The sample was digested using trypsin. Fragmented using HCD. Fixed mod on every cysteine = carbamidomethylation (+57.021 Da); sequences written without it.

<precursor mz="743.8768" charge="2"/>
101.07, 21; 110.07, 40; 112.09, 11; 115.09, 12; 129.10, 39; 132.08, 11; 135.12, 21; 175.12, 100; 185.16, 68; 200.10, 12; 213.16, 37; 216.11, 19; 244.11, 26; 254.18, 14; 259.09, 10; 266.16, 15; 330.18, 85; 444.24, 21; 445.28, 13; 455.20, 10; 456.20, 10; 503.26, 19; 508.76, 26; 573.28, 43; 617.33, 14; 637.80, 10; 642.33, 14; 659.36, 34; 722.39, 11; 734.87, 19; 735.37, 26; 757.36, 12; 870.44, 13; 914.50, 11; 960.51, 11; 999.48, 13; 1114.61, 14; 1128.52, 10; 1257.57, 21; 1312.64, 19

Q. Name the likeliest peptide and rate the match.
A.
- LVEEELDRAQER [very strong, 99%]

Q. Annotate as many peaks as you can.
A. 101.07 [imm Q], 112.09 [imm R-NH3], 175.12 [y1], 185.16 [a2], 200.10 [int AQ], 213.16 [b2], 259.09 [int EE], 444.24 [y7 2+], 503.26 [y4], 508.76 [y8 2+], 573.28 [y9 2+], 637.80 [y10 2+], 642.33 [y5-NH3], 659.36 [y5], 734.87 [prec-H2O 2+], 735.37 [prec-NH3 2+], 757.36 [y6-NH3], 870.44 [y7-NH3], 999.48 [y8-NH3], 1128.52 [y9-NH3], 1257.57 [y10-NH3], 1312.64 [b11]

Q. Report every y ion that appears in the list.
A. y1, y4, y5, y7, y8, y9 and y10.

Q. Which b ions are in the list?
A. b2 and b11.

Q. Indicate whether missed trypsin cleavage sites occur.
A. Total missed: 1 (after R8).

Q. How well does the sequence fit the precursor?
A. The deviation from the calculated m/z of 743.8784 is -2.2 ppm.